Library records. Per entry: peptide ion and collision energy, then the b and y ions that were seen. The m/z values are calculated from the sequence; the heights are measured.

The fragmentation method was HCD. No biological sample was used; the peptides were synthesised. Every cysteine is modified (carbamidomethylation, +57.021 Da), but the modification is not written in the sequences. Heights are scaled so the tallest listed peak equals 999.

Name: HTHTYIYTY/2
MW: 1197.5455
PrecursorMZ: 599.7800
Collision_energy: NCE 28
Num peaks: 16
182.081 513 y1
239.114 117 b2
283.129 999 y2
320.646 322 b5++
376.173 51 b3
377.188 475 b6++
446.192 102 y3
458.719 282 b7++
477.220 114 b4
509.243 266 b8++
559.276 12 y4
640.284 412 b5
753.368 733 b6
916.431 338 b7
960.446 4 y7
1017.479 65 b8

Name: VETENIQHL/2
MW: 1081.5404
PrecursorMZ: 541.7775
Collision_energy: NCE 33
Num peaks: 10
132.102 71 y1
229.118 808 b2
269.161 957 y2
330.166 69 b3
397.219 308 y3
510.303 144 y4
624.346 344 y5
753.389 233 y6
854.437 999 y7
983.479 314 y8

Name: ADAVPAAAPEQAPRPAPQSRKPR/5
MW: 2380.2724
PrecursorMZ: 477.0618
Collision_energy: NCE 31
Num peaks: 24
175.119 6 y1
186.127 13 y4+++
187.071 37 b2
215.138 2 y5+++
258.108 67 b3
357.177 56 b4
400.267 3 y3
430.590 7 y11+++
434.759 4 y7++
496.955 87 y13+++
518.804 11 y9++
525.267 49 b6
539.969 114 y14+++
572.320 999 y15+++
595.999 143 y16+++
619.678 142 y17+++
643.357 68 y18+++
667.341 6 b8
673.347 14 b14++
675.708 20 y19+++
680.900 5 y12++
744.929 7 y13++
809.450 5 y14++
857.977 12 y15++

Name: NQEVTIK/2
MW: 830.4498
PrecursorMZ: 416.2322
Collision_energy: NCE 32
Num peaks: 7
147.113 999 y1
243.109 229 b2
260.197 611 y2
361.245 740 y3
372.151 68 b3
460.313 690 y4
589.356 405 y5

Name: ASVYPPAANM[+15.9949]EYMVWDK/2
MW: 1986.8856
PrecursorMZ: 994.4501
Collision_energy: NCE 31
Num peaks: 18
147.113 120 y1
159.076 14 b2
258.145 141 b3
262.140 138 y2
421.208 26 b4
448.219 224 y3
547.287 61 y4
678.328 48 y5
735.823 181 y12++
784.350 999 y13++
841.391 47 y6
865.881 34 y14++
970.434 27 y7
1231.512 43 y9
1302.549 48 y10
1373.586 30 y11
1470.639 146 y12
1567.692 215 y13

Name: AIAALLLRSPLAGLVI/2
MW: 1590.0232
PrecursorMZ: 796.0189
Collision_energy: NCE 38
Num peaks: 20
132.102 115 y1
185.128 532 b2
231.170 440 y2
256.166 696 b3
327.203 493 b4
440.287 317 b5
553.371 199 b6
682.450 103 y7
822.556 312 b8
909.588 163 b9
925.583 163 y9
1006.641 103 b10
1038.667 178 y10
1119.725 73 b11
1151.751 138 y11
1190.762 120 b12
1247.783 999 b13
1264.835 68 y12
1335.872 85 y13
1360.867 203 b14

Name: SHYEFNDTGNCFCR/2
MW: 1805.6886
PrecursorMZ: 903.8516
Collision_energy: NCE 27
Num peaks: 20
175.119 58 y1
225.098 999 b2
335.150 33 y2
388.162 452 b3
482.218 28 y3
517.204 251 b4
642.249 84 y4
664.273 122 b5
756.292 31 y5
778.315 81 b6
813.313 135 y6
860.336 165 y13++
893.342 117 b7
914.361 333 y7
994.390 26 b8
1029.388 159 y8
1143.431 287 y9
1290.499 367 y10
1419.542 382 y11
1582.605 634 y12

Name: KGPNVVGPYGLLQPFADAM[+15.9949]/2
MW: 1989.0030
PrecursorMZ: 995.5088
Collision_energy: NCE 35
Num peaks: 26
166.053 717 y1
186.124 15 b2
237.090 619 y2
283.176 8 b3
352.117 221 y3
397.219 33 b4
423.154 289 y4
456.751 5 b9++
485.261 77 b10++
496.288 168 b5
541.803 64 b11++
570.223 64 y5
595.356 344 b6
598.345 39 b12++
652.378 139 b7
662.375 21 b13++
667.276 999 y6
710.901 27 b14++
749.430 11 b8
795.334 42 y7
912.494 67 b9
969.515 148 b10
1082.599 237 b11
1195.683 193 b12
1323.742 302 b13
1567.863 8 b15

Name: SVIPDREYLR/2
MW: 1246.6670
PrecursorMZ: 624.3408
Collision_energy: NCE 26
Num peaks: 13
175.119 531 y1
187.108 312 b2
300.192 160 b3
368.709 999 y5++
451.266 223 y3
474.749 252 y7++
531.291 148 y8++
580.309 86 y4
736.410 42 y5
797.415 202 b7
948.490 164 y7
960.479 65 b8
1073.563 491 b9